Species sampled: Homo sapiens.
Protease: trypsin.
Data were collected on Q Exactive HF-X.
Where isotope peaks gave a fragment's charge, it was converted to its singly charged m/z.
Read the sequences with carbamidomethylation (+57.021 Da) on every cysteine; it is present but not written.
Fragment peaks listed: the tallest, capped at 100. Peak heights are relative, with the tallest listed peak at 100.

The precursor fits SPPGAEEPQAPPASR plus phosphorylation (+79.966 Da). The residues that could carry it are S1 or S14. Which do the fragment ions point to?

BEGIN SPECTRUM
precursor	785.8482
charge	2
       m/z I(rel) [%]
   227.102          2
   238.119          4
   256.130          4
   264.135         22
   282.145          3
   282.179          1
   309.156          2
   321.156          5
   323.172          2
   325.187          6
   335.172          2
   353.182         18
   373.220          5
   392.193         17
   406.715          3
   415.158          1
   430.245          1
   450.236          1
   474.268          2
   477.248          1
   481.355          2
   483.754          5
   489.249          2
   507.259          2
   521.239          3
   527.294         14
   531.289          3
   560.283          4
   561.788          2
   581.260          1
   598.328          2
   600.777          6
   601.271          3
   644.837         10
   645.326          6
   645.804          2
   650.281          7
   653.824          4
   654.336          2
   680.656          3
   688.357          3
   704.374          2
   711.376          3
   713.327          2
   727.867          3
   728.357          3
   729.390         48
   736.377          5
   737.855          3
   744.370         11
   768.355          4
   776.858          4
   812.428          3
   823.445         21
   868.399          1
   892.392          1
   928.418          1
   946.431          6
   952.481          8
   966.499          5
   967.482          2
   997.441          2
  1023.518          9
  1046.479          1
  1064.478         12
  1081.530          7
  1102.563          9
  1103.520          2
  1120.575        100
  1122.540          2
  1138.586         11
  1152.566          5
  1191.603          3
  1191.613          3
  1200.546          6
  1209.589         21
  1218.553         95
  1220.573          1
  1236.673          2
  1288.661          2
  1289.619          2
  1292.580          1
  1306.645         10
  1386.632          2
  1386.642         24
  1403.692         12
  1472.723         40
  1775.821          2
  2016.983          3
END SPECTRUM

Ion evidence (y5+ at 527.294, y8+ at 823.445 and y12+ at 1209.589) fits S1, not S14. Localized to S1: S(ph)PPGAEEPQAPPASR.

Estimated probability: 99%
Annotation:
- internal PAS-H2O, 238.12
- internal PAS, 256.13
- b3-H3PO4+, 264.14
- b4-H3PO4+, 321.16
- internal PPGA, 323.17
- internal PPAS, 353.18
- b5-H3PO4+, 392.19
- y4+, 430.25
- b6-H3PO4+, 521.24
- y5+, 527.29
- internal PPGAEE, 581.26
- y6+, 598.33
- b7-H3PO4+, 650.28
- y13++, 653.82
- y8+, 823.45
- b10-H3PO4+, 946.43
- y9+, 952.48
- y10+, 1081.53
- y11+, 1152.57
- y12+, 1209.59
- y13-NH3+, 1289.62
- y13+, 1306.65
- y14+, 1403.69